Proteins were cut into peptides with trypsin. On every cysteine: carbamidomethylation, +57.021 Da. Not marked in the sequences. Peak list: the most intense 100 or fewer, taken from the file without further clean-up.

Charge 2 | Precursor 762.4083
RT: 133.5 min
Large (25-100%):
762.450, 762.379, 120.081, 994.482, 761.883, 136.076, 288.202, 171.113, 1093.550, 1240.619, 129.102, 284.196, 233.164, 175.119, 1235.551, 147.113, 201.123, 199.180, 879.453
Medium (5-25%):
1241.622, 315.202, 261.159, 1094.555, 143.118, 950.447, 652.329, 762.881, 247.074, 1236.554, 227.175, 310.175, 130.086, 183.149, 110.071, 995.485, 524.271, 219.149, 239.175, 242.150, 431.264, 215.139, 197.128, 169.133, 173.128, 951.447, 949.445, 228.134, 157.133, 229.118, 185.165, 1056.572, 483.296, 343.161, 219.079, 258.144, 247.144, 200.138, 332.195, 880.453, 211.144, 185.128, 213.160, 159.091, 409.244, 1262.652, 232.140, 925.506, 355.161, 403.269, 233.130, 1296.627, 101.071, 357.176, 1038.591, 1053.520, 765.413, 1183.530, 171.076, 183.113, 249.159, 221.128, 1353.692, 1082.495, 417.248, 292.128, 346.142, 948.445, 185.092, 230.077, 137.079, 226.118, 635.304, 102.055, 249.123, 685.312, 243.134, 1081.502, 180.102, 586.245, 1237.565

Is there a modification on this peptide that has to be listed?
No.

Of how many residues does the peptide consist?
13 residues in total.

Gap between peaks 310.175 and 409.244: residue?
Gap: 99.069 | Match: valine (V) | Residue mass: 99.068

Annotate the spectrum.
| m/z | ion |
|---|---|
| 147.113 | y1 |
| 310.175 | y2 |
| 409.244 | y3 |
| 524.271 | y4 |
| 652.329 | y5 |
| 765.413 | y6 |
| 879.453 | y7 |
| 994.482 | y8 |
| 1093.550 | y9 |
| 1240.619 | y10 |
| 1353.692 | y11 |
| 171.113 | b2 |
| 284.196 | b3 |
| 431.264 | b4 |
| 129.102 | y1-H2O |
| 130.086 | y1-NH3 |
| 635.304 | y5-NH3 |
| 143.118 | a2 |
| 403.269 | a4 |
| 332.195 | internal AIF |
| 343.161 | internal DNL |
| 357.176 | internal LQD |
| 101.071 | Imm-Q |
| 120.081 | Imm-F |
| 136.076 | Imm-Y |
| 137.079 | Imm-Y isotope |
| 880.453 | y7 isotope |
| 995.485 | y8 isotope |
| 1094.555 | y9 isotope |
| 1241.622 | y10 isotope |

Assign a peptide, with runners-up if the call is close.
VAIFVDNLQDVYK 99%